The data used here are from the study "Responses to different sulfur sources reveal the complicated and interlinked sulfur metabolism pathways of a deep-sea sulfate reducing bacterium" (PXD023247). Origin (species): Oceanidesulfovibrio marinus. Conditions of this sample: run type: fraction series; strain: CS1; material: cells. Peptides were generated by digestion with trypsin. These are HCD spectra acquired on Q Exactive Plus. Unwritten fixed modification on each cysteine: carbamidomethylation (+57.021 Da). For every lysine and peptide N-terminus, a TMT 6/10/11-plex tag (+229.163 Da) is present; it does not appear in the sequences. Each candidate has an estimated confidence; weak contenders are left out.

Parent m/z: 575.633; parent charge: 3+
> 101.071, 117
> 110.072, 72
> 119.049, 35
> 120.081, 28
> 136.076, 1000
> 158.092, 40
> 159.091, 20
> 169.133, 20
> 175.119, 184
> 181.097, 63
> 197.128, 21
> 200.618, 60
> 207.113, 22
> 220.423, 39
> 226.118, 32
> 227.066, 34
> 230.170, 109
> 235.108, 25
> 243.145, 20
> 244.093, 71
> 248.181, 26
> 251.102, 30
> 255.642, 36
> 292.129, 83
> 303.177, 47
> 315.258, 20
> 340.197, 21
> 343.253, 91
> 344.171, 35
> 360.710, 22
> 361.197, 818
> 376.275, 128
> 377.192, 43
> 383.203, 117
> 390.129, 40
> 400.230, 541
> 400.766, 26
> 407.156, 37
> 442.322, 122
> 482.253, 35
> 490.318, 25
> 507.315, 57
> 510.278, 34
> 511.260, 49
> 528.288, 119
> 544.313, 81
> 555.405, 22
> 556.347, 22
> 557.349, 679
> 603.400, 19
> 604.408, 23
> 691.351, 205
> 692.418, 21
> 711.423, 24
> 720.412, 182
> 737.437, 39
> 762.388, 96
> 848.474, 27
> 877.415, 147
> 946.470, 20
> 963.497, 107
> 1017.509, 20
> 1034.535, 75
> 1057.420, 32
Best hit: LVDYQDAYQPGAR
Estimated confidence: near certain
Mods: only the fixed ones
Formula: C74[13C]4H118N19[15N]O24
Matched intensity: 69%
Bond coverage: 11 of 12
Neutral mass: 1723.877 Da
Matched peaks: 136.076 imm. Y; 557.349 b3; 400.230 y4; 691.351 y6; 175.119 y1; 720.412 b4; 877.415 y8; 442.322 b2; 528.288 y5; 383.203 y4-NH3; 101.071 imm. Q; 230.170 whole tag; 963.497 b6; 762.388 y7; 343.253 b1; 292.129 internal YQ; 1034.535 b7; 244.093 internal QD; 200.618 y4²⁺; 511.260 y5-NH3; 303.177 y3; 158.092 y1-NH3; 407.156 internal DYQ; 226.118 internal QP; 848.474 b5; 235.108 internal AY; 207.113 internal AY-CO; 692.418 a4; 1017.509 b7-NH3; 315.258 a1; 946.470 b6-NH3